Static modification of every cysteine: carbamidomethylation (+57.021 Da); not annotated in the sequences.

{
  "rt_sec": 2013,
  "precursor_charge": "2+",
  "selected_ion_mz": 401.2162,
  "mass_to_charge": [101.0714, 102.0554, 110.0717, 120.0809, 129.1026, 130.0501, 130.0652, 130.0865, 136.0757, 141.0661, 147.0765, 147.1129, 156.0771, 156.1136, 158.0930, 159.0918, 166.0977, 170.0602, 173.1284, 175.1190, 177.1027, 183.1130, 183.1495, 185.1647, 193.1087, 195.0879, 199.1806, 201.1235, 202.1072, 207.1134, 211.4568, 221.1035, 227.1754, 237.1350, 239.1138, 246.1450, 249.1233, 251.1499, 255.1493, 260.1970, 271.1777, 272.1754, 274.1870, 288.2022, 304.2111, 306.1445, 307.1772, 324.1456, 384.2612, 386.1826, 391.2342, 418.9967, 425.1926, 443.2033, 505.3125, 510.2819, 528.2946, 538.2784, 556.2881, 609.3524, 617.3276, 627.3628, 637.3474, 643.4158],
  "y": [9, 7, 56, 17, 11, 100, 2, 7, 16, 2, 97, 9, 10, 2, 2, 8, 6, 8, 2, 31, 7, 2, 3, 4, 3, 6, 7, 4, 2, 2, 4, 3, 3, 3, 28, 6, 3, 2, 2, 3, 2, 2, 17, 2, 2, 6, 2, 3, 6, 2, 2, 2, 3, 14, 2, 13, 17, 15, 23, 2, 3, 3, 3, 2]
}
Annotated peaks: Q immonium (101.0714); H immonium (110.0717); F immonium (120.0809); y1-NH3 (130.0501); y1 (147.0765); b2-H2O (221.1035); b2 (239.1138); y2 (246.1450); TF internal (249.1233); TFG internal (306.1445); b3 (386.1826); b4-H2O (425.1926); b4 (443.2033); a5 (528.2946); b5-H2O (538.2784); b5 (556.2881); b6-H2O (637.3474)
Shortlist:
1) HTFGLVQ | 0.95
Modified residues: none
Molecular formula: C37H56N10O10
Matched intensity: 62%
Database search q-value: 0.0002
Peptide ends: one end was not made by the enzyme
Residues whose order the peaks leave open: H1-T2

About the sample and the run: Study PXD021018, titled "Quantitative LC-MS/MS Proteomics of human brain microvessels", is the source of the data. Sample species: Homo sapiens. Protein cleavage by trypsin. The instrument was Q Exactive HF, and the fragmentation method was HCD.